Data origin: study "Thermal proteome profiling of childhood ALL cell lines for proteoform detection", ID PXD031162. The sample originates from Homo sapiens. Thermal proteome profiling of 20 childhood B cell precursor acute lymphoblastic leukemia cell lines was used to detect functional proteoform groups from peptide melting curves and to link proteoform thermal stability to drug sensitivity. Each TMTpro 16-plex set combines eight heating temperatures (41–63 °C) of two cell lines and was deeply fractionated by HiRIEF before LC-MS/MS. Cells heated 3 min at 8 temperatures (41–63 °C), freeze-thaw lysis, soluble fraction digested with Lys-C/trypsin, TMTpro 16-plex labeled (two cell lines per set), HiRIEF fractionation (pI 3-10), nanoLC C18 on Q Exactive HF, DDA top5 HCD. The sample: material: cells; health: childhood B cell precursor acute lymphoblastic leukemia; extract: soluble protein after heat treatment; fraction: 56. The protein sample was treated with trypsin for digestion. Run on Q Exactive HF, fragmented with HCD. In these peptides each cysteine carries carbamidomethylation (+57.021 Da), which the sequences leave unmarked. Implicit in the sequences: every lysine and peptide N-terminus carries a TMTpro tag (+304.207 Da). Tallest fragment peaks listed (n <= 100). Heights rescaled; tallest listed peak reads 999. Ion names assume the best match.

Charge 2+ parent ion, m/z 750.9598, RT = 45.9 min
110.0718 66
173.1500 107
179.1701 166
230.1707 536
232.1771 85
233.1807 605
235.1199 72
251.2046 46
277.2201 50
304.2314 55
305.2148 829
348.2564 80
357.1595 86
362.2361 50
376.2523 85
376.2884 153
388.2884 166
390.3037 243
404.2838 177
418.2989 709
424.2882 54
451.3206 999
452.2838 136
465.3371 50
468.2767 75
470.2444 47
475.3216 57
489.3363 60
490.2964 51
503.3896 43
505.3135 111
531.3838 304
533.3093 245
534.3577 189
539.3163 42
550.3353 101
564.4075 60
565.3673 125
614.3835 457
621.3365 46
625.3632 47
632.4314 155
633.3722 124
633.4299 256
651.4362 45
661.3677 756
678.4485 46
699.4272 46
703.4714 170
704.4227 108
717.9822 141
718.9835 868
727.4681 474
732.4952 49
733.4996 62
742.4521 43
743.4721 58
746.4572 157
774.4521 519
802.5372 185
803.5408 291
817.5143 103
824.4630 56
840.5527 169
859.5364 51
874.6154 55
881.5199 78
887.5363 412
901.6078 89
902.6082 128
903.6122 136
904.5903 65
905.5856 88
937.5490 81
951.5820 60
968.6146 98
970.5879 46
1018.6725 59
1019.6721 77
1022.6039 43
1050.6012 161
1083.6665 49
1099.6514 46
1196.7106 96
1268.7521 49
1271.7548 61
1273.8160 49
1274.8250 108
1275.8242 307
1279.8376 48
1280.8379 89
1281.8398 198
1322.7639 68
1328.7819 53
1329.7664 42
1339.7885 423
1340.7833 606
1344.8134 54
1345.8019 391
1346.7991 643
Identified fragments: 451.3206 is y1 +K; 614.3835 is y2 +Y; 727.4681 is y3 +L; 840.5527 is y4 +I; 968.6146 is y5 +Q; 1099.6514 is y6 +M; 550.3353 is y6²⁺; 533.3093 is b2 +PM; 661.3677 is b3 +Q; 774.4521 is b4 +I; 887.5363 is b5 +L; 1050.6012 is b6 +Y; 951.5820 is y5-NH3; 505.3135 is a2; 633.3722 is a3; 746.4572 is a4; 859.5364 is a5; 1022.6039 is a6; 742.4521 is p-NH3²⁺; 305.2148 is whole tag
Proposed peptide: PMQILYK [0.99]
Mods: only the fixed ones
Elemental formula: C58[13C]14H119N11[15N]4O16S
Theoretical neutral mass: 1499.9031 Da
Precursor mass error: +1.3 ppm
Explained intensity: 33%
Cleavages seen: 6 of 6
Order not shown by the fragments: none